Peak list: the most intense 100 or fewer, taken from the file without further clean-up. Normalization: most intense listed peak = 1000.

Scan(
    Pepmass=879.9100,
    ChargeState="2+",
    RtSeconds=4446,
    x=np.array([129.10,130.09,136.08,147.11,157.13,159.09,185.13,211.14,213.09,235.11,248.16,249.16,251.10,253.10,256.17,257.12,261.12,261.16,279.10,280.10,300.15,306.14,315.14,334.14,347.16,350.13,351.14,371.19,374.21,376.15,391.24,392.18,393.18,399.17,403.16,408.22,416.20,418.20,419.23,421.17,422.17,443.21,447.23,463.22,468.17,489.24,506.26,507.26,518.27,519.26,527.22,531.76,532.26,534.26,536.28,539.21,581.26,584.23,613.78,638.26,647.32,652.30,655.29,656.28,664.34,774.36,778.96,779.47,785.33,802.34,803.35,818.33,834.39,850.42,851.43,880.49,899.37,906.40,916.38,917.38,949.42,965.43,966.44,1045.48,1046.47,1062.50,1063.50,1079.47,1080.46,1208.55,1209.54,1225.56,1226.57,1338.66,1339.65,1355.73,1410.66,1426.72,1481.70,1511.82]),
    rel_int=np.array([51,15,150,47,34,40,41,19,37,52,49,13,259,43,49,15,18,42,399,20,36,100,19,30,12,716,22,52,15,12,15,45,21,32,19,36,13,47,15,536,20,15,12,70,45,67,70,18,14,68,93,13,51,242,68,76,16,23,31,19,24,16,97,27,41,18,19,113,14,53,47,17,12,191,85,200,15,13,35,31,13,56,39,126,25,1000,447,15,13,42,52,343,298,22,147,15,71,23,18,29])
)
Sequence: DYAALYPDWQQFNK
Certainty: near certain
Modified residues: none | Explained intensity: 76% | Bond coverage: 11 of 13 | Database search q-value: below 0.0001 | Protein match: RNA helicase (SMACR_04342, A0A8S9A3V3) | Residues whose order the peaks leave open: D1-Y2, P7-D8
Peaks accounted for: y1 147.11, y2 261.16, y3 408.22, y4 536.28, y5 664.34, y6 850.42, y8 1062.50, y8 2+ 531.76, y9 1225.56, b2 279.10, b3 350.13, b4 421.17, b5 534.26, y1-H2O 129.10, y1-NH3 130.09, y4-H2O 518.27, y4-NH3 519.26, y8-NH3 1045.48, b4-H2O 403.16, a2 251.10, a4 393.18, a5 506.26, AL-CO internal 157.13, AL internal 185.13, PD internal 213.09, YA internal 235.11, AAL internal 256.17, QQ internal 257.12, YP internal 261.12, YAA internal 306.14, LYP internal 374.21, YPD internal 376.15, YAAL internal 419.23, WQQ internal 443.21, LYPD internal 489.24, PDWQ internal 527.22, PDWQQ internal 655.29, imm(Y) 136.08, imm(W) 159.09, b2 13C 280.10, b3 13C 351.14, b4 13C 422.17, a5 13C 507.26, y6 13C 851.43, y8-NH3 13C 1046.47, y8 13C 1063.50, y9 13C 1226.57

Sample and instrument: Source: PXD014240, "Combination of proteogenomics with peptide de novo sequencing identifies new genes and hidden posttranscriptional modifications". The sample was prepared from Sordaria macrospora. Conditions of this sample: strain: R19027 (wild type); genotype: wild type; genome: PRJNA391581; material: mycelium; time: 7 days; medium: BMM liquid medium; method: trypsin digestion, pH 8. The enzyme used for digestion was trypsin.